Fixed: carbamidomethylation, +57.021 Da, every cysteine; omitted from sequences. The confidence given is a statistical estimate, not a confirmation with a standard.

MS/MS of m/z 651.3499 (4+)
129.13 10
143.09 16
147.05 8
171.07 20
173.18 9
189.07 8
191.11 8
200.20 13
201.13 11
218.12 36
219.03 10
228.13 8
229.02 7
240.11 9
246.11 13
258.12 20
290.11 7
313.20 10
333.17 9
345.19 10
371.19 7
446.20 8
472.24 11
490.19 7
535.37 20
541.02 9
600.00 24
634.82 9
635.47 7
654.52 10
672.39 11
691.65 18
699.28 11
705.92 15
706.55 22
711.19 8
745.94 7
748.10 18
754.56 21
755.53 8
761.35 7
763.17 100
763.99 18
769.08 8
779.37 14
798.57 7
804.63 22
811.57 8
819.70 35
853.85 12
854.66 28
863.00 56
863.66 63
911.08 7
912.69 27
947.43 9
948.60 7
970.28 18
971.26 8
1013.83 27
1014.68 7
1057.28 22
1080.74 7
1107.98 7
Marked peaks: 147.05 (y1), 218.12 (y2), 333.17 (y3), 446.20 (y4), 672.39 (y6), 535.37 (y9(2+)), 600.00 (y10(2+)), 705.92 (y12(2+)), 763.17 (y13(2+)), 819.70 (y14(2+)), 863.00 (y15(2+)), 912.69 (y16(2+)), 970.28 (y17(2+)), 1013.83 (y18(2+)), 1057.28 (y19(2+)), 1107.98 (y20(2+)), 171.07 (b2), 258.12 (b3), 490.19 (b5), 779.37 (b8), 129.13 (y1-18), 200.20 (y2-18), 240.11 (b3-18), 371.19 (b4-18), 472.24 (b5-18), 761.35 (b8-18), 947.43 (b10-18), 143.09 (a2)
Assignment: LGSMTSSDVSLNIVEIRKPEIDAK (prob. 0.99)
Modified residues: none
Molecular formula: C111H192N30O39S
Intensity explained: 56%
Backbone bonds with an ion: 18 of 23
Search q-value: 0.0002
Order taken from the database: L1-G2, I13-V14, I16-K18, P19-E20

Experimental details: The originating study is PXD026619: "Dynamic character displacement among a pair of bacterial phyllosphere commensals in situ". The study's record names Rhizobium sp. Leaf68 and Sphingomonas sp. Leaf257. Proteolytic enzyme: trypsin. Spectra from Orbitrap Fusion, fragmentation method HCD. Fragment m/z values are accurate only to about 0.5.